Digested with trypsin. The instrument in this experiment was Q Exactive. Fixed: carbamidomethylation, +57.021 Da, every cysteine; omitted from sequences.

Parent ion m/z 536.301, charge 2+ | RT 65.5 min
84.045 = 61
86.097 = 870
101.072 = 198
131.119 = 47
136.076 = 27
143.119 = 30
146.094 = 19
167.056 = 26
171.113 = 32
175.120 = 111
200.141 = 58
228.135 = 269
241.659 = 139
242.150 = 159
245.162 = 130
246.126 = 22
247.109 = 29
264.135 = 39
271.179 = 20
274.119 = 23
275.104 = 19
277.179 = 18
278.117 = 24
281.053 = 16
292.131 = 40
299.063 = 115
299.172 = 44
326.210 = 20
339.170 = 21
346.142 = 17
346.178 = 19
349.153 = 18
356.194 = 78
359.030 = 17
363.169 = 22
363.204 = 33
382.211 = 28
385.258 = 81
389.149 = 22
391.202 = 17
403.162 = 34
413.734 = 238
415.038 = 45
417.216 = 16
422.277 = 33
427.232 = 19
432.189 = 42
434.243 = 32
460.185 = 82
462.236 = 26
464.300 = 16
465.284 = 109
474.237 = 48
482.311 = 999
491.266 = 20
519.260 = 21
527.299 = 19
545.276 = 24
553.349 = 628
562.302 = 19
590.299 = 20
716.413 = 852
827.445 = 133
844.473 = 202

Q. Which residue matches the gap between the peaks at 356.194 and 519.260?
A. Taking the difference yields 163.066, in agreement with tyrosine (Y), residue mass 163.063.

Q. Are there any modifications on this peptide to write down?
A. No, there is none to report.

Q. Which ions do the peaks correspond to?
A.
mz,ion
175.120,y(1)
385.258,y(3)
482.311,y(4)
553.349,y(5)
277.179,y(5)^2
716.413,y(6)
844.473,y(7)
228.135,b(3)
356.194,b(4)
519.260,b(5)
590.299,b(6)
271.179,y(2)-17
464.300,y(4)-18
465.284,y(4)-17
827.445,y(7)-17
339.170,b(4)-17
200.141,a(3)
491.266,a(5)
562.302,a(6)
527.299,p-18^2
143.119,internal-GL-28
171.113,internal-GL
242.150,internal-LQ
264.135,internal-QY-28
292.131,internal-QY
299.172,internal-GLQ
363.169,internal-QYA
462.236,internal-GLQY
84.045,immonium Q-17
86.097,immonium L/I
101.072,immonium Q
136.076,immonium Y

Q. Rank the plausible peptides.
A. GGLQYAPPIR, 99%

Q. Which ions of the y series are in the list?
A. y1, y3, y4, y5, y6 and y7.